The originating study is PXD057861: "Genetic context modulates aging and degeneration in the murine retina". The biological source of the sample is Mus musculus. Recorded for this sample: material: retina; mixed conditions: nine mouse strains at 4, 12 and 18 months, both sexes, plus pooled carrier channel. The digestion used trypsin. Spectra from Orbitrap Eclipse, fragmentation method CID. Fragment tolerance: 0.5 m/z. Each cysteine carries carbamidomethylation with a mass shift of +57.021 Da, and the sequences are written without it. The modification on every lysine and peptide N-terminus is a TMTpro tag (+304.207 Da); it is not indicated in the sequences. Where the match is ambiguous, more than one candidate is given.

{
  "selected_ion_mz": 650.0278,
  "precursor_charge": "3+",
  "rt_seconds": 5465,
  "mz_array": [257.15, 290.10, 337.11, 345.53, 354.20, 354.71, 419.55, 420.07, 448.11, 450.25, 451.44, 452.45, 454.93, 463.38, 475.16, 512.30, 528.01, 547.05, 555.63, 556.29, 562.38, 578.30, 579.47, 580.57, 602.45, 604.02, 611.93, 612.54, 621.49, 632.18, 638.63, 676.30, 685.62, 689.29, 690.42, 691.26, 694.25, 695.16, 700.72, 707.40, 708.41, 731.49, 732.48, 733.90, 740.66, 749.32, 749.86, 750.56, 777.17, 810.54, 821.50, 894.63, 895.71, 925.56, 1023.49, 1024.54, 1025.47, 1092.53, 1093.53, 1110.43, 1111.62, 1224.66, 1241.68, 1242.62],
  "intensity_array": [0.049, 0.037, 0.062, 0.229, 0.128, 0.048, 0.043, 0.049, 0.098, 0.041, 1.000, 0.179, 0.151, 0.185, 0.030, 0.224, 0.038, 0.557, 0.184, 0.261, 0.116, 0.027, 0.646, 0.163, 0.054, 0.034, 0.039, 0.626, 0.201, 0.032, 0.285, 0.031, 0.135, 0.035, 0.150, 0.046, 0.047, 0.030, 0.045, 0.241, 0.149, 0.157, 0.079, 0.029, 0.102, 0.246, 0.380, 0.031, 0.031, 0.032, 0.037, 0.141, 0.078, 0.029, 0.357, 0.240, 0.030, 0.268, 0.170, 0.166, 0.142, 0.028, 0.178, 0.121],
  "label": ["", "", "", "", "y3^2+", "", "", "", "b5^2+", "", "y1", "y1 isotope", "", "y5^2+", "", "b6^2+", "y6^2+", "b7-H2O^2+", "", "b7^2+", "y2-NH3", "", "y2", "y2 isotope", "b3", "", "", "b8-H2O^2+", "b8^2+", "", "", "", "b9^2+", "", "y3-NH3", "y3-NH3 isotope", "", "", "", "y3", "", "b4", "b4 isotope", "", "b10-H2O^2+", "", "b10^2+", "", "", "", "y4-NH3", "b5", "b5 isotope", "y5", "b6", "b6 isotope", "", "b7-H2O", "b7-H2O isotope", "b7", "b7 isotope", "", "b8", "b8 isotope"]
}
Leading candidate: ILAEYESMQQK
How sure: 99%
PTMs: only the fixed ones; Protein: Cyclic nucleotide-gated channel alpha-1 (Cnga1, P29974); Taxon: Mus musculus; Measured neutral mass: 1947.062 Da; Order not shown by the fragments: I1-A3